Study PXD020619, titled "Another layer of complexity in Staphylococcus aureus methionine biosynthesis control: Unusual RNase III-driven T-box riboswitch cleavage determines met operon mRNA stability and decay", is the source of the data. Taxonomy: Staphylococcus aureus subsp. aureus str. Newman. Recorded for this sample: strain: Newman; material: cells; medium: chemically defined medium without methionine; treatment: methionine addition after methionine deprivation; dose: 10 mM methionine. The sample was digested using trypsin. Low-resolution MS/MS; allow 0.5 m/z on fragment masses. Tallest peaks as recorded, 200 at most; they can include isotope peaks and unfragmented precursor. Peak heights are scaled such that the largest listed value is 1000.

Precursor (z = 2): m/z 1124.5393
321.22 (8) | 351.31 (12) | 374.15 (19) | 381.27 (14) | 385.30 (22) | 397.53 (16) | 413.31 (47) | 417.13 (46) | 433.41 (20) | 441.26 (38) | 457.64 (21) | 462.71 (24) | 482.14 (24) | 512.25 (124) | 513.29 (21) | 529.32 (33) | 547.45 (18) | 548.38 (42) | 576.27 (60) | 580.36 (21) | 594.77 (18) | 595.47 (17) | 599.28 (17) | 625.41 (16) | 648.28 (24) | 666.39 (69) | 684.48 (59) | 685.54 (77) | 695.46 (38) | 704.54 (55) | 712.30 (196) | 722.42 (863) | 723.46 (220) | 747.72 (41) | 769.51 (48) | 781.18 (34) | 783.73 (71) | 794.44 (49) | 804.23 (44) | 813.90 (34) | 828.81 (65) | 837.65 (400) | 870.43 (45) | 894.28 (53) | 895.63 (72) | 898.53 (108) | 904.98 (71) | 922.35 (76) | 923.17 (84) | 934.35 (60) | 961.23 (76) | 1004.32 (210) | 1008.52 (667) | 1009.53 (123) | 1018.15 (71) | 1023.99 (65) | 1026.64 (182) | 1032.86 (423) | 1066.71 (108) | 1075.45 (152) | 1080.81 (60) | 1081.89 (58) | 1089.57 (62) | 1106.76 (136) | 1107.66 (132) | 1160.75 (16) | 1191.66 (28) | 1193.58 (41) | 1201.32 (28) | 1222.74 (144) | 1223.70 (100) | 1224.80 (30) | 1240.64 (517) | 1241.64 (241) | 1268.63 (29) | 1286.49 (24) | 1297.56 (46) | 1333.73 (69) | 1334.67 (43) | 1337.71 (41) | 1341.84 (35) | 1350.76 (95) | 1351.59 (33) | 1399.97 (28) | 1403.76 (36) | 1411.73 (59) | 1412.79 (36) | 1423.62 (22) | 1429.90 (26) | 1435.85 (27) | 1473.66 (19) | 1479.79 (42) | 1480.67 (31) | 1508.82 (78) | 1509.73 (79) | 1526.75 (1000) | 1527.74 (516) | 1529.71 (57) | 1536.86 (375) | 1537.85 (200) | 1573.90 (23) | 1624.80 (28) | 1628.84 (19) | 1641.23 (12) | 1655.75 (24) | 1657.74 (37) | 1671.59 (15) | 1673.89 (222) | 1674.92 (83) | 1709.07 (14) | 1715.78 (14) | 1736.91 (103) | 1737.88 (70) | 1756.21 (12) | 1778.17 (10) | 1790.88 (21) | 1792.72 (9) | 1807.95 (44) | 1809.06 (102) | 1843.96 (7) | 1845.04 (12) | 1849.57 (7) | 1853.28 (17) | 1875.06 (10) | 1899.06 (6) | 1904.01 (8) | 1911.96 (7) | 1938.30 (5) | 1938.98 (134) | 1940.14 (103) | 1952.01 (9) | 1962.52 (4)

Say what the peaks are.
441.26 y3, 512.25 y4, 625.41 y5, 722.42 y6, 1008.52 y9, 1222.74 y11, 1350.76 y12, 1479.79 y13, 1536.86 y14, 1673.89 y15, 1004.32 y18(2+), 1032.86 y19(2+), 712.30 b7, 769.51 b8, 898.53 b9, 1026.64 b10, 1240.64 b12, 1297.56 b13, 1411.73 b14, 1526.75 b15, 1736.91 b17, 1807.95 b18, 1938.98 b19, 704.54 y6-18, 1333.73 y12-17, 1655.75 y15-18, 1508.82 b15-18, 1509.73 b15-17, 1790.88 b18-17, 684.48 a7, 870.43 a9, 837.65 y7 or y15(2+), 513.29 y4 isotope, 723.46 y6 isotope, 1241.64 b12 isotope, 1334.67 y12-17 isotope, 1351.59 y12 isotope, 1412.79 b14 isotope, 1480.67 y13 isotope, 1527.74 b15 isotope, 1537.85 y14 isotope, 1674.92 y15 isotope, 1737.88 b17 isotope, 1940.14 b19 isotope

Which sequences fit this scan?
ALGYGIHGEQVDGNDPLAMYK, near certain